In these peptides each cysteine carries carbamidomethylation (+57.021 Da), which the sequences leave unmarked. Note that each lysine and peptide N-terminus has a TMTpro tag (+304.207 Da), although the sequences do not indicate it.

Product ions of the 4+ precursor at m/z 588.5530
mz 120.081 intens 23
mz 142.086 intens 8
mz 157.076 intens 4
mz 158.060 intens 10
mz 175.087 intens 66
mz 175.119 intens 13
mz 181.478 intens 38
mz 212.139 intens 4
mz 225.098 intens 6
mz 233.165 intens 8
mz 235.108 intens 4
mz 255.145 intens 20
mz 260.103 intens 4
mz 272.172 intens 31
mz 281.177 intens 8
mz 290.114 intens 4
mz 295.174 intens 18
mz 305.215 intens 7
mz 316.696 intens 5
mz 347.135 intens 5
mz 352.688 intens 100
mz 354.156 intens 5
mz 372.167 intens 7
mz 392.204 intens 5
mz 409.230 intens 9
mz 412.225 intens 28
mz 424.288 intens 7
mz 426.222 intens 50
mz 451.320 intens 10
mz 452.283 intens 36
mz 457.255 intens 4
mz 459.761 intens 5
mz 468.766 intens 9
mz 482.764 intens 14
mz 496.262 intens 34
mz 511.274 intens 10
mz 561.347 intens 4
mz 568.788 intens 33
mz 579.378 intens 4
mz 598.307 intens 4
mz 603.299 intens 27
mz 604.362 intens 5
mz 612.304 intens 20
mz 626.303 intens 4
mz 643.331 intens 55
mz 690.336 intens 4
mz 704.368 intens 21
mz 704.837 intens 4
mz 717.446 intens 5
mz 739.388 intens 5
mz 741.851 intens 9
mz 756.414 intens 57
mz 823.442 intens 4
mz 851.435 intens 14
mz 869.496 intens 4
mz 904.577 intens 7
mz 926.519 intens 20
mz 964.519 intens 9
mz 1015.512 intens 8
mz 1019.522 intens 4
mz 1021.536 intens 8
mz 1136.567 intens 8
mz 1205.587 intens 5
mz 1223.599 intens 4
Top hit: FHDFLGDSW(ox)GILFSHPR
Posterior probability: 90%
Lower-ranked matches: n/a
PTMs: oxidation on W9; Elemental formula: C105[13C]7H156N26[15N]2O28; Precursor mass error: +0.4 ppm; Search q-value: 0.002; Order taken from the database: none
Matched peaks: 120.081 F immonium, 175.119 y1, 225.098 SH internal, 235.108 FS internal, 255.145 y2-NH3, 260.103 W(ox)G internal, 272.172 y2, 290.114 SW(ox) internal, 295.174 b2++, 305.215 whole tag, 347.135 SW(ox)G internal, 352.688 b3++, 354.156 FSH-H2O internal, 372.167 FSH internal, 392.204 y3-NH3, 409.230 y3, 424.288 a1, 426.222 b4++, 452.283 b1, 482.764 b5++, 496.262 y4, 511.274 b6++, 561.347 a2, 568.788 b7++, 603.299 b8-H2O++, 612.304 b8++, 626.303 y5-NH3, 643.331 y5, 704.368 b3, 739.388 y6-NH3, 741.851 b10++, 756.414 y6, 823.442 a4, 851.435 b4, 869.496 y7, 926.519 y8, 964.519 b5, 1021.536 b6, 1136.567 b7, 1205.587 b8-H2O, 1223.599 b8

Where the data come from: The study's record names Homo sapiens and Mus musculus. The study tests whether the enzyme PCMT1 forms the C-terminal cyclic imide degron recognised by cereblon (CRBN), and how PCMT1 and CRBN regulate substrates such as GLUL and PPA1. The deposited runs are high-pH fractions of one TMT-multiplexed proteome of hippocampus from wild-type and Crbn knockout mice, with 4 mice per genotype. Recorded for this sample: run type: fraction series; material: hippocampus; tmt channels: wild type and Crbn knockout mice (4 each); fraction: 14. Protein cleavage by trypsin. The spectra come from Orbitrap Eclipse, and fragmentation was by HCD.